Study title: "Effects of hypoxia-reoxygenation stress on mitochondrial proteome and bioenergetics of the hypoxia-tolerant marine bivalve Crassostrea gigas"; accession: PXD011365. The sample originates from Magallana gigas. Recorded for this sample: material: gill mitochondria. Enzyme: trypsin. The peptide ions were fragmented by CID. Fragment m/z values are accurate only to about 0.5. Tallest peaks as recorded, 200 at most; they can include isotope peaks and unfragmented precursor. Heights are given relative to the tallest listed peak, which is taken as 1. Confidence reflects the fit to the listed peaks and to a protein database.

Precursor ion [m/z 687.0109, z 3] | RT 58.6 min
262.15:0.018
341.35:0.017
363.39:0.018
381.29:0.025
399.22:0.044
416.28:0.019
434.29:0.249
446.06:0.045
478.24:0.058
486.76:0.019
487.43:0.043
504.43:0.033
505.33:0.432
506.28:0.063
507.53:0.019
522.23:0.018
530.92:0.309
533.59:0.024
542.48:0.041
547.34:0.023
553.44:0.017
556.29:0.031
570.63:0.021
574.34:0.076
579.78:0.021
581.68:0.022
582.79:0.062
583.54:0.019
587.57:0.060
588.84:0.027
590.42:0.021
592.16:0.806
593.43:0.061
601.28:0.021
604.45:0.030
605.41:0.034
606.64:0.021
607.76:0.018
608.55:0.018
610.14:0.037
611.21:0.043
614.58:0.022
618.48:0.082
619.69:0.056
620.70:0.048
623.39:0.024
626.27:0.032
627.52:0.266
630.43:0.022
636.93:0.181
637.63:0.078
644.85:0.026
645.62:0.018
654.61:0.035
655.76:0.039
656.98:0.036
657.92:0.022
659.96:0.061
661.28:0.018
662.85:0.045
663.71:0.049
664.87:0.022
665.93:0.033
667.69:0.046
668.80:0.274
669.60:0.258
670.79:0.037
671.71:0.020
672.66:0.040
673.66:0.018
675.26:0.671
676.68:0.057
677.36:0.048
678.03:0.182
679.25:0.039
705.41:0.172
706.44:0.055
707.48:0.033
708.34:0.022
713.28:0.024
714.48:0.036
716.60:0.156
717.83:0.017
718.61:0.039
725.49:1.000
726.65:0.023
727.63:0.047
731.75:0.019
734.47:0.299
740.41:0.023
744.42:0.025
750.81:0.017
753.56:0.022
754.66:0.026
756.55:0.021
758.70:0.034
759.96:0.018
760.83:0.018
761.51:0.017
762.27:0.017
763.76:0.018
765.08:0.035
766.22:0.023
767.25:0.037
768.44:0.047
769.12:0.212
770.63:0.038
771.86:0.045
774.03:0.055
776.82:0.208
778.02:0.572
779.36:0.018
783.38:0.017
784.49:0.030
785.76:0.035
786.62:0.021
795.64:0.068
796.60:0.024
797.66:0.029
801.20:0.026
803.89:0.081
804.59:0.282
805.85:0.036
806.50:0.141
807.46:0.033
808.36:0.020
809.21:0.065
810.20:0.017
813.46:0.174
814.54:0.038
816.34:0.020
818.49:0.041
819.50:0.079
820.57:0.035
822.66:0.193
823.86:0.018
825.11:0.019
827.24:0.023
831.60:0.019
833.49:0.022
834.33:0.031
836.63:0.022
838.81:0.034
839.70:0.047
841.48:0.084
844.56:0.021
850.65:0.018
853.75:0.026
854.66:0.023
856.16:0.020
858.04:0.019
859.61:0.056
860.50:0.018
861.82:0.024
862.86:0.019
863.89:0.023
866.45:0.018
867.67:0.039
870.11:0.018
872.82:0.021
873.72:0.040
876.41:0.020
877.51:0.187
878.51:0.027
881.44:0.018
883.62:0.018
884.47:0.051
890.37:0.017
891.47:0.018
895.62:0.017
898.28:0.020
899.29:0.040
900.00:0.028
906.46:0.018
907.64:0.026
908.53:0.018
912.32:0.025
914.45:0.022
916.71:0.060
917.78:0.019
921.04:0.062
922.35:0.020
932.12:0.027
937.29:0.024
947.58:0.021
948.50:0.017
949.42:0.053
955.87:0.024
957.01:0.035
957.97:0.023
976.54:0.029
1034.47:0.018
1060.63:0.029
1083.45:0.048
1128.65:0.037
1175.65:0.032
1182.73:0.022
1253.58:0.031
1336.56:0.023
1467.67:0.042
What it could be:
1. QVSTPEEIAQVATISAN(deam)GDK (95%)
Modifications: deamidation on N17
Chemical formula: C86H143N23O35
Calculated mass: 2058.0117 Da
Error: -0.4 ppm
Cleavages seen: 9 of 19
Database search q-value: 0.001
Neutral mass: 2058.011 Da
Residues the ladder does not order: Q1-T4, P5-I8, A9-Q10, N17-K20
Annotated peaks: 434.29 (y4), 505.33 (y5), 705.41 (y7), 806.50 (y8), 877.51 (y9), 976.54 (y10), 1175.65 (y12), 822.66 (y16++), 884.47 (b8), 1182.73 (b11), 592.16 (b11++), 627.52 (b12++), 678.03 (b13++), 734.47 (b14++), 778.02 (b15++), 574.34 (y6-H2O), 618.48 (b12-H2O++), 668.80 (b13-H2O++), 725.49 (b14-H2O++), 769.12 (b15-H2O++), 804.59 (b16-H2O++), 813.46 (b16++ or y16-H2O++), 506.28 (y5 isotope), 706.44 (y7 isotope), 807.46 (y8 isotope), 878.51 (y9 isotope)